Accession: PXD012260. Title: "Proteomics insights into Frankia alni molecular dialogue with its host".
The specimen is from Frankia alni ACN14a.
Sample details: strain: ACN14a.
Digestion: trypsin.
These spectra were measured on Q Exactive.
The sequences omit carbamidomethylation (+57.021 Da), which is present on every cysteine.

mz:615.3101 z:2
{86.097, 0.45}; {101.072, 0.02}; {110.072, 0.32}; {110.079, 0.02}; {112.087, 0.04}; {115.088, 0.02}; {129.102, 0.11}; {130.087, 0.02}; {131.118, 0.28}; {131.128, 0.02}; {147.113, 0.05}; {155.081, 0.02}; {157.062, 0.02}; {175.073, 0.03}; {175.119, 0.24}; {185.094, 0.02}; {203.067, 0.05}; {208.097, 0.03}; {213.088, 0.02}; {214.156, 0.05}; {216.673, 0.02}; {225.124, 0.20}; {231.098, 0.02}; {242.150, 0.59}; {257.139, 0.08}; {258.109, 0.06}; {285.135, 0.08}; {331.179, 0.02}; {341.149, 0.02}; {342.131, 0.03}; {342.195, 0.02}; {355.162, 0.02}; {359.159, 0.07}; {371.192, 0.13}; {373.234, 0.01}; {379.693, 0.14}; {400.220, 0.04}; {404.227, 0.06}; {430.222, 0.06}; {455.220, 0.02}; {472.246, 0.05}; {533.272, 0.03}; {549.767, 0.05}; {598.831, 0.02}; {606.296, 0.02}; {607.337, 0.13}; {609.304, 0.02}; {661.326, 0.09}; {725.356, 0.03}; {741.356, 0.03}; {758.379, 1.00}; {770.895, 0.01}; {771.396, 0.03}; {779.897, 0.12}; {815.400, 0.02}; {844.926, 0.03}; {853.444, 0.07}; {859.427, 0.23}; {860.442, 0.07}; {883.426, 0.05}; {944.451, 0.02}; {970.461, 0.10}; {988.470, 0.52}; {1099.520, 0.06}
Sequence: LQETPGAESAAR - 99%
Monoisotopic mass: 1228.6048 Da
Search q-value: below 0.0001
Source protein: ABC transporter (FRAAL4153, Q0RI76)
Protein positions: 617-628
Species: Frankia alni
Neutral mass: 1228.606 Da
Order taken from the database: L1-Q2, G6-A7, S9-A11
Annotated peaks: immonium L/I 86.097, immonium Q 101.072, immonium R-NH3 112.087, int PG 155.081, y1 175.119, int ET-H2O 213.088, a2 214.156, b2-NH3 225.124, int ET 231.098, b2 242.150, int QE 258.109, int PGAE 355.162, int QET 359.159, b3 371.192, y8 2+ 379.693, y4 404.227, y9 2+ 430.222, b4 472.246, y5 533.272, y11-H2O 2+ 549.767, y7 661.326, y8-NH3 741.356, y8 758.379, y9 859.427, y10-H2O 970.461, y10 988.470